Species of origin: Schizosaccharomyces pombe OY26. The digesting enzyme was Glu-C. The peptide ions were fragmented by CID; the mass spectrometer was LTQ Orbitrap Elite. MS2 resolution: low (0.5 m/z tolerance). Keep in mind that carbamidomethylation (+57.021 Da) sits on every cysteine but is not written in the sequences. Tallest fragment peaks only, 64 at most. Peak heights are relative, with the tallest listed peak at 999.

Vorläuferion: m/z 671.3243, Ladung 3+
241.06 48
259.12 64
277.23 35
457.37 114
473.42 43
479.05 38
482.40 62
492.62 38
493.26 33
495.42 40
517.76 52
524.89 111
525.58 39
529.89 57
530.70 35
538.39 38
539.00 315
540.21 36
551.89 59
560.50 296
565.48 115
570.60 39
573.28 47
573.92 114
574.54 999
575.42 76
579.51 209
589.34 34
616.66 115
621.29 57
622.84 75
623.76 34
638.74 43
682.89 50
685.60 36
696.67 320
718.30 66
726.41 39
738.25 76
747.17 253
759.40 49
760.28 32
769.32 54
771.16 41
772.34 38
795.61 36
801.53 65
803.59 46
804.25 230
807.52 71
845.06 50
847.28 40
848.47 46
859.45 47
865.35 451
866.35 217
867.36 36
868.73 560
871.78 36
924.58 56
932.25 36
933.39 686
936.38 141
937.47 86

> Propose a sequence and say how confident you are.
TRAKLDDIYAPFTNEEE (prob. 99%)

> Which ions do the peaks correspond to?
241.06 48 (?)
259.12 64 (y2-H2O)
277.23 35 (y2)
457.37 114 (b4 or b8^2+)
473.42 43 (?)
479.05 38 (?)
482.40 62 (?)
492.62 38 (?)
493.26 33 (?)
495.42 40 (?)
517.76 52 (?)
524.89 111 (?)
525.58 39 (?)
529.89 57 (?)
530.70 35 (?)
538.39 38 (?)
539.00 315 (b9^2+)
540.21 36 (?)
551.89 59 (?)
560.50 296 (?)
565.48 115 (b10-H2O^2+)
570.60 39 (?)
573.28 47 (?)
573.92 114 (?)
574.54 999 (b10^2+)
575.42 76 (?)
579.51 209 (b15^3+)
589.34 34 (?)
616.66 115 (?)
621.29 57 (y5)
622.84 75 (?)
623.76 34 (?)
638.74 43 (?)
682.89 50 (?)
685.60 36 (?)
696.67 320 (b12^2+)
718.30 66 (?)
726.41 39 (?)
738.25 76 (?)
747.17 253 (b13^2+)
759.40 49 (?)
760.28 32 (?)
769.32 54 (?)
771.16 41 (?)
772.34 38 (?)
795.61 36 (?)
801.53 65 (?)
803.59 46 (?)
804.25 230 (b14^2+)
807.52 71 (?)
845.06 50 (?)
847.28 40 (?)
848.47 46 (?)
859.45 47 (?)
865.35 451 (y7)
866.35 217 (y7 M+1)
867.36 36 (?)
868.73 560 (b15^2+)
871.78 36 (?)
924.58 56 (?)
932.25 36 (?)
933.39 686 (b16^2+)
936.38 141 (y8)
937.47 86 (y8 M+1)

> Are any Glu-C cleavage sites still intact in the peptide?
Yes; the enzyme missed 2, after E15 and E16.